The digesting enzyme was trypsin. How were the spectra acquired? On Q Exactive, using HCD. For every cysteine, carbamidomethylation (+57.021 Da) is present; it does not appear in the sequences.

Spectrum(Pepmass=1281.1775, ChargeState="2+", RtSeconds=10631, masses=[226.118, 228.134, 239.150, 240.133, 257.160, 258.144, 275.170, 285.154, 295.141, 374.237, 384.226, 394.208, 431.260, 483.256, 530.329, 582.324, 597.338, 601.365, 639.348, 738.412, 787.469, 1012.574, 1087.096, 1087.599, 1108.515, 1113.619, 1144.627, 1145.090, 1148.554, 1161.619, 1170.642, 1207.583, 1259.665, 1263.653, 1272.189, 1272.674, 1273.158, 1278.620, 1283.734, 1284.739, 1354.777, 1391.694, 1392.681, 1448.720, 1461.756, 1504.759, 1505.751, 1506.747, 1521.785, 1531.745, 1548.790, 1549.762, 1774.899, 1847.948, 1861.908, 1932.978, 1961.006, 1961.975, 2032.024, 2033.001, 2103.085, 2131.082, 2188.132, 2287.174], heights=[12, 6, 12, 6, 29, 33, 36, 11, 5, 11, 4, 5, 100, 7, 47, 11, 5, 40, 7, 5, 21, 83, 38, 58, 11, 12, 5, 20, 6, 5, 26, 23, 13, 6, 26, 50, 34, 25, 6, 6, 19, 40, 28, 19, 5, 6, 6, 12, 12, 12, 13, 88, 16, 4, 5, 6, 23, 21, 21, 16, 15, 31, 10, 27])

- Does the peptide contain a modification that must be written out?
  Yes (deamidation on N3).

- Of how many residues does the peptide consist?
  The peptide is 25 residues long.

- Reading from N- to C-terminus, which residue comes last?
  Lysine, i.e. K.

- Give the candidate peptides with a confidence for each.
  CLN(+0.98)GLRETYVALGTPGASVAVGVQK
How sure: 90%

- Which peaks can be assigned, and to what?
  int. PGA 226.12, int. VQ 228.13, y2-H2O 257.16, y2-NH3 258.14, y2 275.17, int. GVQ 285.15, y3 374.24, int. VGVQ 384.23, y4 431.26, int. PGASVA 483.26, y5 530.33, y6 601.37, y8 787.47, y11 1012.57, y22^2 1087.10, y22^2 isotope 1087.60, b9 1108.52, y12 1113.62, y23^2 1144.63, y13 1170.64, b10 1207.58, precursor-H2O^2 1272.19, precursor-NH3^2 1272.67, b11 1278.62, y14 1283.73, y14 isotope 1284.74, y15 1354.78, b12 1391.69, b13 1448.72, b14-H2O 1531.75, b14 1549.76, b17 1774.90, b18 1861.91, a19 1932.98, b19 1961.01, b20 2032.02, a21 2103.09, b21 2131.08, b22 2188.13, b23 2287.17